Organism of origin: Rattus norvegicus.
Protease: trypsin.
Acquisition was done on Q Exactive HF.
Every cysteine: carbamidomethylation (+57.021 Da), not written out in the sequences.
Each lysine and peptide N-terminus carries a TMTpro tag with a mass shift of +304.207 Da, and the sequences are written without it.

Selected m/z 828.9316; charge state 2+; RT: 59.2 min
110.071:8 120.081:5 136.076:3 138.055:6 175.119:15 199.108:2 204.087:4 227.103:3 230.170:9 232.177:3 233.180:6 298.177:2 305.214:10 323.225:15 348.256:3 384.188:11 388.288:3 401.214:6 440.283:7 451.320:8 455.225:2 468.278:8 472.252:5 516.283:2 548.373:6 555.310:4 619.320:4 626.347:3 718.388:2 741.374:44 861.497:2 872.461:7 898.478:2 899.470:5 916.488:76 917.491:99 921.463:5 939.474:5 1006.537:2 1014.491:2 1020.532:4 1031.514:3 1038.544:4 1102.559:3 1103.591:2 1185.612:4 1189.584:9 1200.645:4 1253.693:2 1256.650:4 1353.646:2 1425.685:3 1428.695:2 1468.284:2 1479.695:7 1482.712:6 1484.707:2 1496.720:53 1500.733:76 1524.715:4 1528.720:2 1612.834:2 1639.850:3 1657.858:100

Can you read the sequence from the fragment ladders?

Precursor (2+) at m/z 828.9316: neutral mass 1655.849 Da.

The y ladder begins at 19.018 (water plus a proton) and is read from the C-terminus:
y1 175.119: +156.101 = R
y3 401.214: +226.095 = a gap that could be E + P
y4 472.252: +71.038 = A
y5 619.320: +147.068 = F
y6 718.388: +99.068 = V
y8 916.488: +198.100 = a gap that could be P + T
y9 1031.514: +115.026 = D
y10 1102.559: +71.045 = A
y11 1189.584: +87.025 = S
Subtracting the last y ion from MH+: 467.27 = Y with the terminal +304.21

The b series goes from the N-terminus, and its starting value is a proton (1.007):
b1 468.278: +467.271 = Y with the terminal +304.21
b2 555.310: +87.032 = S
b3 626.347: +71.037 = A
b4 741.374: +115.027 = D
b6 939.474: +198.100 = a gap that could be P + T
b7 1038.544: +99.070 = V
b8 1185.612: +147.068 = F
b9 1256.650: +71.038 = A
How far from the last b ion to MH+ minus water? 382.20 = a stretch that the mass alone does not identify

What the steps support is YSAD[198.100]VFA[226.095]R; they leave the rest open.

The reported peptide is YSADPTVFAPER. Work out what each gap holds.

PT accounts for the 198.100 gap (calc. 198.100).
PE accounts for the 226.095 gap (calc. 226.095).
The whole peptide comes to 1655.848 Da, against 1655.849 measured.

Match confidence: 99%
Peak identities: 916.49 (y8), 741.37 (b4), 175.12 (y1), 384.19 (y3-NH3), 305.21 (intact tag), 1189.58 (y11), 468.28 (b1), 440.28 (a1), 401.21 (y3), 921.46 (b6-H2O), 899.47 (y8-NH3), 120.08 (imm(F)), 939.47 (b6), 472.25 (y4), 1038.54 (b7), 555.31 (b2), 619.32 (y5), 1256.65 (b9), 1020.53 (b7-H2O), 1185.61 (b8), 136.08 (imm(Y)), 1031.51 (y9), 626.35 (b3), 1102.56 (y10), 516.28 (PTVFA internal), 455.23 (y4-NH3), 1014.49 (y9-NH3), 718.39 (y6), 898.48 (y8-H2O), 298.18 (PTV internal)